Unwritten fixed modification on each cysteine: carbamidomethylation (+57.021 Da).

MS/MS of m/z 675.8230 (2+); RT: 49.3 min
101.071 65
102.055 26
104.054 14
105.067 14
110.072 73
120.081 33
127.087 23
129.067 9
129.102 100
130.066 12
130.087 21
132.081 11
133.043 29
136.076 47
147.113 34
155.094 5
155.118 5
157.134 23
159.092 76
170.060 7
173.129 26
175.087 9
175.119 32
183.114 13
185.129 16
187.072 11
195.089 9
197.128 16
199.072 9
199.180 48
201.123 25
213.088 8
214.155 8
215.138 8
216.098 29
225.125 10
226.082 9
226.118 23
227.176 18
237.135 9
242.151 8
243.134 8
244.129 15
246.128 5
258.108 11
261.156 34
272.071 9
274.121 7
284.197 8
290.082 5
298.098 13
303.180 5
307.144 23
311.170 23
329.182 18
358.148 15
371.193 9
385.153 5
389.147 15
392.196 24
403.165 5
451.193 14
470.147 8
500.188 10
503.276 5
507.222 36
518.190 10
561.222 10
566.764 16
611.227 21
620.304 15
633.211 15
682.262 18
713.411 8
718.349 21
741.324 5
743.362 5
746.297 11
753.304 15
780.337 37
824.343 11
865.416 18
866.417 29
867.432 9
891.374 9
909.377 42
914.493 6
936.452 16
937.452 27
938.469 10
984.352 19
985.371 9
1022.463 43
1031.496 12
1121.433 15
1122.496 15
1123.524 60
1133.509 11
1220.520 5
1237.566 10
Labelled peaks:
101.071,Imm-Q
102.055,Imm-E
104.054,Imm-M
129.102,y1-H2O
130.087,y1-NH3
133.043,Imm-C(cam)
147.113,y1
173.129,a2
183.114,b2-H2O
201.123,b2
244.129,y2-NH3
261.156,y2
311.170,b3-H2O
329.182,b3
371.193,internal-QLE
385.153,internal-LEC-H2O
389.147,internal-CID
392.196,y3
403.165,internal-LEC
507.222,y4
518.190,internal-ECID
566.764,y9-H2O(2+)
620.304,y5
780.337,y6
891.374,y7-H2O
909.377,y7
1022.463,y8
1220.520,y10-NH3
Peptide matches:
* LSQLECIDMNK (99%)
Modified residues: only the fixed ones; Precursor error: -0.4 ppm; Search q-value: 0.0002; Observed mass: 1349.631 Da

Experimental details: Organism of origin: Dreissena polymorpha. Protease for the digest: trypsin. Note that the instrument was Q Exactive.